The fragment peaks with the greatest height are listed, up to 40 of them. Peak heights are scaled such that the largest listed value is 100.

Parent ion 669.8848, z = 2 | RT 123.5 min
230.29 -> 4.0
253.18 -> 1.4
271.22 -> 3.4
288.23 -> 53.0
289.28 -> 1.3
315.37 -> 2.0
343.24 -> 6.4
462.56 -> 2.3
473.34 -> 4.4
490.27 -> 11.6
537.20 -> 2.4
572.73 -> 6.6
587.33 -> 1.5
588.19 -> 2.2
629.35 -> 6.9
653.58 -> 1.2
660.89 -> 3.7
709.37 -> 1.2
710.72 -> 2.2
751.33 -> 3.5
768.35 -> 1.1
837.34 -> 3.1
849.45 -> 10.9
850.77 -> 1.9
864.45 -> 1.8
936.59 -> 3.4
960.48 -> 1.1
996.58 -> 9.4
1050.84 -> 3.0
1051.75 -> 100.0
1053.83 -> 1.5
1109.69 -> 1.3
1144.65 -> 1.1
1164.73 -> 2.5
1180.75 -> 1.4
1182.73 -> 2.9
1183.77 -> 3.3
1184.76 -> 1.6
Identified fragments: 288.23: y2 | 849.45: y7 | 996.58: y8 | 343.24: b1 | 490.27: b2 | 936.59: b6 | 1051.75: b7 | 1164.73: b8 | 271.22: y2-NH3 | 473.34: b2-NH3 | 315.37: a1 | 660.89: precursor-H2O++
Proposed peptide: [TMT6plex]-LFPSYVDLR
Conf.: secure, 99%
Other candidates: none found
Chemical formula: C61[13C]4H100N13[15N]O16 | Calculated monoisotopic mass: 1337.7546 Da | Precursor error: +0.3 ppm | Intensity explained: 77% | Backbone bonds with an ion: 5 of 8 | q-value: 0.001 | Protein match: acetyl-CoA carboxytransferase (PAPYR_5624, A0ABQ8UHD7) | Protein positions: 338-346 | Observed mass: 1337.755 Da

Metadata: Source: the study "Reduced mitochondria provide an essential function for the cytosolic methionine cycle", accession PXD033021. The biological material was derived from Paratrimastix pyriformis. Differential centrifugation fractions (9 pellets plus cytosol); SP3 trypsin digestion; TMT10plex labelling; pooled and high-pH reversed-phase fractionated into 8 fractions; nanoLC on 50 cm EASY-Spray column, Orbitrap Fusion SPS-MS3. Conditions of this sample: material: cells; tmt channels: differential centrifugation subcellular fractions (LOPIT). The protease used was trypsin. Setup: Orbitrap Fusion, CID. Low-resolution MS/MS; allow 0.5 m/z on fragment masses.